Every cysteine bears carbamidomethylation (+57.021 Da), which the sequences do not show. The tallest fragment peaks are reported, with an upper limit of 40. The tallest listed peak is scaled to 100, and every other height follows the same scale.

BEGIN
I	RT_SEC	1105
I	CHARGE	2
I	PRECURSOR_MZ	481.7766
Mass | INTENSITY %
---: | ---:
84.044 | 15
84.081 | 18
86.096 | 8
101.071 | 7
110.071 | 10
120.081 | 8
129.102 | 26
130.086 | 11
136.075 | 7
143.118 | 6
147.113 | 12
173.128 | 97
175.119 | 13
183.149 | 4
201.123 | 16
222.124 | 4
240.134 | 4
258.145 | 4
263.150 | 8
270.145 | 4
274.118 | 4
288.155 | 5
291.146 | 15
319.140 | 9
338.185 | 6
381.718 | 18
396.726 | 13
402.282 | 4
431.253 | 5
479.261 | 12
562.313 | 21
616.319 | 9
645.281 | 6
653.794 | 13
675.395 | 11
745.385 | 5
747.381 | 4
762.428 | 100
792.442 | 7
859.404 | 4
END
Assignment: TVSLCVKR (prob. 99%)
Modifications: only the fixed ones | Formula: C40H75N13O12S | Calculated monoisotopic mass: 961.5379 Da | Mass error: +0.8 ppm | Explained intensity: 58% | Backbone bonds with an ion: 6 of 7 | Precursor neutral mass: 961.539 Da | Residues whose order the peaks leave open: V6-K7
Fragment annotation:
175.119: y1
402.282: y3
562.313: y4
675.395: y5
762.428: y6
381.718: y6 2+
431.253: y7 2+
201.123: b2
288.155: b3
270.145: b3-H2O
173.128: a2
84.081: Imm-K-NH3
86.096: Imm-L/I

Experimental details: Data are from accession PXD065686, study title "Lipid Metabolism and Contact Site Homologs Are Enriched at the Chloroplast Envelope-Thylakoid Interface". The sample analysed here came from Lathyrus oleraceus. Conditions of this sample: material: chloroplast membrane fraction; extract: sucrose gradient membrane fraction, in-gel tryptic digest. The peptides result from digestion with trypsin. Data acquired on Orbitrap Eclipse.